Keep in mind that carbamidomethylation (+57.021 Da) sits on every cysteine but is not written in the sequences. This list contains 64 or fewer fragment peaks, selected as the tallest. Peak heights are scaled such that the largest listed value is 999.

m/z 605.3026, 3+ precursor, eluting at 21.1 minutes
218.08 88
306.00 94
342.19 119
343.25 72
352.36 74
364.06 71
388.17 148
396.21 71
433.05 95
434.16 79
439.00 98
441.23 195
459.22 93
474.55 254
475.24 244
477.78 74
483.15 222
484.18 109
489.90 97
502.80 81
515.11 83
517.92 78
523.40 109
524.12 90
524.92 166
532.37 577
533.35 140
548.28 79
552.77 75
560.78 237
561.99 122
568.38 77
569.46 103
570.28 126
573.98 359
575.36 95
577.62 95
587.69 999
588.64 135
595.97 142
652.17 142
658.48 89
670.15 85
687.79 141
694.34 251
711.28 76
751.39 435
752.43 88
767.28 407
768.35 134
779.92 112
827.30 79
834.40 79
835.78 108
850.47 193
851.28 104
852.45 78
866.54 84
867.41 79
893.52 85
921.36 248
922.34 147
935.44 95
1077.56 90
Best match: AKHPAM(ox)QLAVGGCMAQK
Estimated confidence: confident, 99%
Calculated monoisotopic mass: 1812.8797 Da
Precursor mass error: +3.4 ppm
Explained intensity: 26%
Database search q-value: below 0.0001
From protein: tRNA-2-methylthio-N(6)-dimethylallyladenosine synthase (miaB, U1FGE4)
Location: 77-93
Species: Cutibacterium granulosum
Measured neutral mass: 1812.886 Da
Ion assignments:
694.34 y6
751.39 y7
850.47 y8
921.36 y9
517.92 y10²⁺
893.52 b8
532.37 b10²⁺
560.78 b11²⁺
834.40 b16²⁺
523.40 b10-H2O²⁺
851.28 y8 M+1
922.34 y9 M+1

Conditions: The sample analysed here came from Cutibacterium granulosum DSM 20700. The peptides result from digestion with trypsin. The measurements used Orbitrap Fusion Lumos as the mass spectrometer and CID for fragmentation. MS2 resolution: low (0.5 m/z tolerance).